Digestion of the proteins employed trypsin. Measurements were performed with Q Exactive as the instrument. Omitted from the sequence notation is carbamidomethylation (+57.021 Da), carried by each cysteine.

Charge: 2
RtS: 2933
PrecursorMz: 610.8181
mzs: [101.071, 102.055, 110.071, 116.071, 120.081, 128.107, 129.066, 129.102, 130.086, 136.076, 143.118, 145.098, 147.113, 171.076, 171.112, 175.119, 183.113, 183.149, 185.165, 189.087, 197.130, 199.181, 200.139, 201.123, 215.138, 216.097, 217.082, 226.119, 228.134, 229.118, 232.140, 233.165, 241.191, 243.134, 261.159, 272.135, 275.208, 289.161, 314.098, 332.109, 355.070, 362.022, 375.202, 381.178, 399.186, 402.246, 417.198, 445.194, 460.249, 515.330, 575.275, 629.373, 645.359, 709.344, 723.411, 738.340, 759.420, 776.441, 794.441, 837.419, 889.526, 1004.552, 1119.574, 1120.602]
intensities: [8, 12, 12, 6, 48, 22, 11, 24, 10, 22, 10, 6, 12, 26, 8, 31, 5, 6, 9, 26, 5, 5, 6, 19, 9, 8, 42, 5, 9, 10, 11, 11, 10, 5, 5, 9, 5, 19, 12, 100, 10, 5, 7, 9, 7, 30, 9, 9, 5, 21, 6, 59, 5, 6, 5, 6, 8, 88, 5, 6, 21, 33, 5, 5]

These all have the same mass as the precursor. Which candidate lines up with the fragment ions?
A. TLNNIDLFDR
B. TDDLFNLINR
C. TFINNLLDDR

B
Matched b and y ions per candidate: 3 for A, 12 for B and 2 for C.

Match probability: 0.99
Explained peaks: b3 at 332.11, y6 at 776.44, y5 at 629.37, imm(F) at 120.08, b2 at 217.08, y8 at 1004.55, y1 at 175.12, y3 at 402.25, a2 at 189.09, y7 at 889.53, y4 at 515.33, internal DL-CO at 201.12, y2 at 289.16, b3-H2O at 314.10, internal LF-CO at 233.17, internal DL at 229.12, a4 at 417.20, b4 at 445.19, internal NL at 228.13, y2-NH3 at 272.14, y6-NH3 at 759.42, internal LFN at 375.20, internal NL-CO at 200.14, y9 at 1119.57, internal LF at 261.16